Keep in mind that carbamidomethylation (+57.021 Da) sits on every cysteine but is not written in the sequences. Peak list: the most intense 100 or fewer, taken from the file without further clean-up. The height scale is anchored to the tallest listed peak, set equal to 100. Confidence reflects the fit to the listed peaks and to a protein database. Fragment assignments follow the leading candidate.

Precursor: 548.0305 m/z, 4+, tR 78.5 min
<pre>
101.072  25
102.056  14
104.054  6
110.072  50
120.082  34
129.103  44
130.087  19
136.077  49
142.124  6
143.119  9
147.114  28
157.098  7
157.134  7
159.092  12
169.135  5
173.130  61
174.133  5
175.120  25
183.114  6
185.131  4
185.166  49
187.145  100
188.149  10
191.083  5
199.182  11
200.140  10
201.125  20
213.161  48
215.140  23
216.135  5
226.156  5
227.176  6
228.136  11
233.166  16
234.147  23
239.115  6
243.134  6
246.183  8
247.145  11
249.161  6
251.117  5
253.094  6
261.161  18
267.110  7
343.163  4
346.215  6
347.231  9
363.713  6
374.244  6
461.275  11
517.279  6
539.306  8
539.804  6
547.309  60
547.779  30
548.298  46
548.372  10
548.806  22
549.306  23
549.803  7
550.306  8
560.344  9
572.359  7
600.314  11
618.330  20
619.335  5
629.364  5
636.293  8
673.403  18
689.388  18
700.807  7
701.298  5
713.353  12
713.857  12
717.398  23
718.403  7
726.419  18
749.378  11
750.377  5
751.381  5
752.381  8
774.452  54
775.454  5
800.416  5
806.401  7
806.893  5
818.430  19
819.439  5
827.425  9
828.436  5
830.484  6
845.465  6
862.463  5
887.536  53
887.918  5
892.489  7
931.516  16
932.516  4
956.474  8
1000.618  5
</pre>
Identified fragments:
147.11: y1
246.18: y2
374.24: y3
713.35: y12++
806.40: y13++
887.92: y14++
215.14: b2
129.10: y1-H2O
130.09: y1-NH3
827.43: y7-H2O
956.47: y8-H2O
187.15: a2
101.07: imm Q
102.06: imm E
110.07: imm H
136.08: imm Y
159.09: imm W
188.15: a2 iso1
713.86: y12++ iso1
Putative IDs:
1. TLSLYWHDAKEDENIQVK - 0.90
Chemical formula: C98H149N25O32
Mass error: +5.9 ppm
Explained intensity: 29%
Bonds covered: 7 of 17
Species: Candida albicans
Precursor neutral mass: 2188.093 Da
Order not fixed by the main ion series: T1-L2, S3-L4, H7-I15

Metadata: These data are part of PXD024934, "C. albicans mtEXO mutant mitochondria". The sample was prepared from Candida albicans. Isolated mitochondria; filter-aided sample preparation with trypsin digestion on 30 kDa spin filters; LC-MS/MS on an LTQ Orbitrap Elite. Conditions of this sample: material: isolated mitochondria; extract: FASP trypsin digest. The peptides come from proteins digested with trypsin. Peptides were fragmented with HCD and the spectra were recorded on LTQ Orbitrap Elite.